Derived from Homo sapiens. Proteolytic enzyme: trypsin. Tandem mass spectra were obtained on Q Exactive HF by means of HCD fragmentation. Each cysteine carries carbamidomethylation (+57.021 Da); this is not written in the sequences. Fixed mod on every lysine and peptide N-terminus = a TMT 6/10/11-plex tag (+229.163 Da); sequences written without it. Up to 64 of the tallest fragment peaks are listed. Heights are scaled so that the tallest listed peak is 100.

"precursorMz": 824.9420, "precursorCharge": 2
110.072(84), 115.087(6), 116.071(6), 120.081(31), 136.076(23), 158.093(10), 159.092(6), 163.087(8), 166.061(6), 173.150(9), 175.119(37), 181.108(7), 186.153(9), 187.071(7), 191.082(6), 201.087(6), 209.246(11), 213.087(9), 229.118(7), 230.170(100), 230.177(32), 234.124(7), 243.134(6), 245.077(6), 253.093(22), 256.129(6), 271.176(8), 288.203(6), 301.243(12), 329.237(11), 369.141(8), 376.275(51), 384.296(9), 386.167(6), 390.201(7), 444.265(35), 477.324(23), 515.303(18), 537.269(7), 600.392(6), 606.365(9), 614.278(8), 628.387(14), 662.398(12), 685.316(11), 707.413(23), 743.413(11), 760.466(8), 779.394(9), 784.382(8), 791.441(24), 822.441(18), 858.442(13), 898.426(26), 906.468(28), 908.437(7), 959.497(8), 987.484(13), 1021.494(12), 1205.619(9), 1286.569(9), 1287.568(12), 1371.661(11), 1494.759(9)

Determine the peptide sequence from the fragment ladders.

From precursor m/z 824.9420 and charge 2+, the neutral mass comes to 1647.869 Da.

Starting from water plus a proton (19.018), the y series reads from the C-terminus:
y1 175.119: +156.101 = R
y2 288.203: +113.084 = L/I
y 662.398: +374.195 = residues not identified by this step
y 791.441: +129.043 = E
y 906.468: +115.027 = D
y 1021.494: +115.026 = possibly D
y 1205.619: +184.125 = possibly A + L/I
How far from the last y ion to MH+? 443.26 = possibly D + V, after taking off the terminal +229.16

b-ion series, N-terminus onward, starting at 1.007 (a proton):
b1 329.237: +328.230 = V with the terminal +229.16
b2 444.265: +115.028 = D
b3 515.303: +71.038 = A
b4 628.387: +113.084 = L/I
b5 743.413: +115.026 = possibly D
b6 858.442: +115.029 = D
b7 987.484: +129.042 = E

Sequence with mass gaps: VDAL(115.026 Da)DE(374.195 Da)LR. I and L are not distinguished.

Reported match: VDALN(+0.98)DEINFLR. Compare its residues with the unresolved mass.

115.026 Da is N(+0.98), whose residues add up to 115.027.
374.195 Da is INF, whose residues add up to 374.195.
Whole peptide: calculated 1647.867 Da, measured 1647.869.

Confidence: 99%
Fragment annotation: 175.119 -> y1; 288.203 -> y2; 662.398 -> y5; 791.441 -> y6; 906.468 -> y7; 1021.494 -> y8; 1205.619 -> y10; 329.237 -> b1; 444.265 -> b2; 515.303 -> b3; 628.387 -> b4; 743.413 -> b5; 858.442 -> b6; 987.484 -> b7; 158.093 -> y1-NH3; 271.176 -> y2-NH3; 301.243 -> a1; 600.392 -> a4; 120.081 -> Imm-F; 230.170 -> whole tag